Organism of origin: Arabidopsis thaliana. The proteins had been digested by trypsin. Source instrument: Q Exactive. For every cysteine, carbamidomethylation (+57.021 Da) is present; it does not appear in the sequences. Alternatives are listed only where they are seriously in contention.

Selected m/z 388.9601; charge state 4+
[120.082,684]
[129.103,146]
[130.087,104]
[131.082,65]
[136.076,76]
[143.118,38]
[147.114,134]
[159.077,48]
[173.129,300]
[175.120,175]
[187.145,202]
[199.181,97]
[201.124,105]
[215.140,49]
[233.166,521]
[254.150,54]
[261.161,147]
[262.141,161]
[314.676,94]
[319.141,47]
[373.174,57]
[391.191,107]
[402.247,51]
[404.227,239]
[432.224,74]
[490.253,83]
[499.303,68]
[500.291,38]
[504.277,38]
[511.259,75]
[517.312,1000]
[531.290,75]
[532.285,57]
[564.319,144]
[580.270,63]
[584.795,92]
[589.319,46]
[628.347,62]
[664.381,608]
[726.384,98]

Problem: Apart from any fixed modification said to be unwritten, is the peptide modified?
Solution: No, there is none to report.

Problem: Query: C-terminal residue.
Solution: Lysine (K)

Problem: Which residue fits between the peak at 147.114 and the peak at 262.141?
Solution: Gap of 115.027 observed, consistent with residue mass 115.027 for aspartate (D).

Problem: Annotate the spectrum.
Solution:
  120.082 imm(F)
  129.103 y(1)-H2O
  130.087 y(1)-NH3
  131.082 a(2)
  147.114 y(1)
  159.077 b(2)
  254.150 b(3)-H2O
  262.141 y(2)
  373.174 y(3)-H2O
  432.224 y(7)(2+)
  490.253 y(4)
  511.259 y(9)(2+)
  532.285 b(10)(2+)
  584.795 y(10)(2+)
  589.319 y(5)
  726.384 y(6)

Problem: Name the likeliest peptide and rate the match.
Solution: ASLLFGTHHVVEDK (confidence 99%)

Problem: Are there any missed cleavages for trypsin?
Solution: Zero missed sites.

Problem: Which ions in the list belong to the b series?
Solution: b2 and b10.